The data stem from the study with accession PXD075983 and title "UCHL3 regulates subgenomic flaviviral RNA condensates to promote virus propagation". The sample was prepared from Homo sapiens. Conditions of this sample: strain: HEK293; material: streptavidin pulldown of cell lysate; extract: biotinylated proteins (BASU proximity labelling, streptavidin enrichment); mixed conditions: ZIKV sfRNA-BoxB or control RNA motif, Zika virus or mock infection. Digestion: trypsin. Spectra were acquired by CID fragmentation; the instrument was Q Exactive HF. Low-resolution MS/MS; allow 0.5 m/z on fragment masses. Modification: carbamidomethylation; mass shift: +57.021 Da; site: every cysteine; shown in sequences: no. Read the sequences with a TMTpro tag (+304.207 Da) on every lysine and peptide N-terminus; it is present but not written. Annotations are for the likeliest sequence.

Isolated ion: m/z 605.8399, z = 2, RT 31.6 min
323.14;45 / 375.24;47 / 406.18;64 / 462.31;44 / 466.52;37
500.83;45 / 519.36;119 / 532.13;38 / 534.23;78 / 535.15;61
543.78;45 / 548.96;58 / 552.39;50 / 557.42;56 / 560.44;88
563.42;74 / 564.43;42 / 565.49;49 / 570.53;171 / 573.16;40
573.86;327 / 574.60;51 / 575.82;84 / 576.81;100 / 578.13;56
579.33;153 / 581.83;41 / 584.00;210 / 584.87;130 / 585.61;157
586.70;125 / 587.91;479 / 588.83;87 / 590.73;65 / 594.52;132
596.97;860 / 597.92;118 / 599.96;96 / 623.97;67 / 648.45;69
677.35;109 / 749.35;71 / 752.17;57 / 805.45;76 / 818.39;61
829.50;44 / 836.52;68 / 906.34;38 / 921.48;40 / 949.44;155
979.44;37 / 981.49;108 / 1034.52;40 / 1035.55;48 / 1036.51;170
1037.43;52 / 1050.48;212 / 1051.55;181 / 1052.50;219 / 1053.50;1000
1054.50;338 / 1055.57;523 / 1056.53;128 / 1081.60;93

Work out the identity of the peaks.
- 375.24: y3 +LSR
- 462.31: y4 +S
- 563.42: y5 +T
- 677.35: y6 +N
- 805.45: y7 +Q
- 406.18: b1 +T
- 534.23: b2 +Q
- 648.45: b3 +N
- 749.35: b4 +T
- 836.52: b5 +S
- 949.44: b6 +L
- 1036.51: b7 +S
- 818.39: b5-H2O
- 921.48: a6
- 596.97: parent-H2O++
- 1037.43: b7 13C

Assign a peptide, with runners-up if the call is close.
1. TQNTSLSR: 99%

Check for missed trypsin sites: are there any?
None were missed.

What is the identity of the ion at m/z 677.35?
That's y6 at m/z 677.35, in other words the last 6 residues (NTSLSR), charge 1+.